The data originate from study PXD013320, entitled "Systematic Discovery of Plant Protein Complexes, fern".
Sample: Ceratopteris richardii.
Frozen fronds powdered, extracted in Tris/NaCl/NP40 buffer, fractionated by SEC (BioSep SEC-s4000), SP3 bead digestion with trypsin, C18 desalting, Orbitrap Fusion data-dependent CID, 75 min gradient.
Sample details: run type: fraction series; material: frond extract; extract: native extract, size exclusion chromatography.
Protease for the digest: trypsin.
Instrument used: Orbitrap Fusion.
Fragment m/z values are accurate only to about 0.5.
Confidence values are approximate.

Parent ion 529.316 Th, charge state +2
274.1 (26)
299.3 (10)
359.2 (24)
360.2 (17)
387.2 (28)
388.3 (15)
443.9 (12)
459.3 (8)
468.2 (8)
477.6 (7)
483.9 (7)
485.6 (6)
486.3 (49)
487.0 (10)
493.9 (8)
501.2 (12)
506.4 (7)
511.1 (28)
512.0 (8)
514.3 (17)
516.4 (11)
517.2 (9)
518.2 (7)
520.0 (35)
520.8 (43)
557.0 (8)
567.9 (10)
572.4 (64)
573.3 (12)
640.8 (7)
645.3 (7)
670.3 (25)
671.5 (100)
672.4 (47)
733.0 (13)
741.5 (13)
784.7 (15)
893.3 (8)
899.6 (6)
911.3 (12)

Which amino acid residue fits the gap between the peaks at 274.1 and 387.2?
The distance between the peaks is 113.1, which fits the residue mass of leucine or isoleucine (L/I), 113.1.

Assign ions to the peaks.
{"y4": 388.3, "y6": 572.4, "y7": 671.5, "y9": 899.6, "b3": 274.1, "b4": 387.2, "b5": 486.3, "b7": 670.3, "b8": 741.5, "y3-H2O": 299.3, "b5-H2O": 468.2, "a4": 359.2, "prec-H2O++": 520.8, "y6 M+1": 573.3, "y7 M+1": 672.4}

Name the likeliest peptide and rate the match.
TGDIVALAGLK
Chance of being right: 99%

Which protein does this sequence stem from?
Elongation factor G, chloroplastic (KP509_30G070700, A0A8T2R4L1), residues 458 to 468 (shared; other genes: 1).

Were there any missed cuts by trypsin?
Missed sites: 0.

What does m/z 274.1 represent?
m/z 274.1 = b3; the first 3 residues (TGD), charge 1+.